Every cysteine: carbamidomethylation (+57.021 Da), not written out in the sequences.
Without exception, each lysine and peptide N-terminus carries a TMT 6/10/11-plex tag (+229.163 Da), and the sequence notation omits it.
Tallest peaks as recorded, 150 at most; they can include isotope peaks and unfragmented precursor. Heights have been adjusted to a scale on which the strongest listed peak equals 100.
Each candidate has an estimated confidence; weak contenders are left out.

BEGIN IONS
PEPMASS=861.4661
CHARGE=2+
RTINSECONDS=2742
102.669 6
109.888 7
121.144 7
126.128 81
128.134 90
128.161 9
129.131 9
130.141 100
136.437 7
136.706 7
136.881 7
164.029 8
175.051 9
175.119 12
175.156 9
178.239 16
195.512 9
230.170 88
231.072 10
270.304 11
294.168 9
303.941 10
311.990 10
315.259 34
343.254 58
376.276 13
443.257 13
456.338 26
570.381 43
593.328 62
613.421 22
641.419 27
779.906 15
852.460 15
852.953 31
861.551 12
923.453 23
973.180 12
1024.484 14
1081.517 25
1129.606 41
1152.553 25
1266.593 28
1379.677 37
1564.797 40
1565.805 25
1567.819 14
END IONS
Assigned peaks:
376.276 → y(1)+
593.328 → y(3)+
923.453 → y(6)+
1024.484 → y(7)+
1081.517 → y(8)+
1152.553 → y(9)+
1266.593 → y(10)+
1379.677 → y(11)+
343.254 → b(1)+
456.338 → b(2)+
570.381 → b(3)+
641.419 → b(4)+
1129.606 → b(9)+
315.259 → a(1)+
613.421 → a(4)+
852.460 → parent-H2O++
852.953 → parent-NH3++
230.170 → tag ion
126.128 → reporter ion
128.134 → reporter ion
129.131 → reporter ion
130.141 → reporter ion
Peptide call: ILNAGTNTDGCK, probability 99%
Mods: only the fixed ones | Formula: C66[13C]8H126N18[15N]2O24S | Theoretical neutral mass: 1720.9184 Da | Precursor mass error: -0.4 ppm | Source protein: Fatty acid synthase (FASN, A0ABI7YDG3) | Residues: 399-410 | Organism: Felis catus | Observed mass: 1720.918 Da

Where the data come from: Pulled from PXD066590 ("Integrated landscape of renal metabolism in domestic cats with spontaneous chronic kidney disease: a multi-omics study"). The sample under study is from Felis catus. Sample conditions: material: kidney medulla. Protein cleavage by trypsin. The experiment used Orbitrap Fusion Lumos as its mass spectrometer.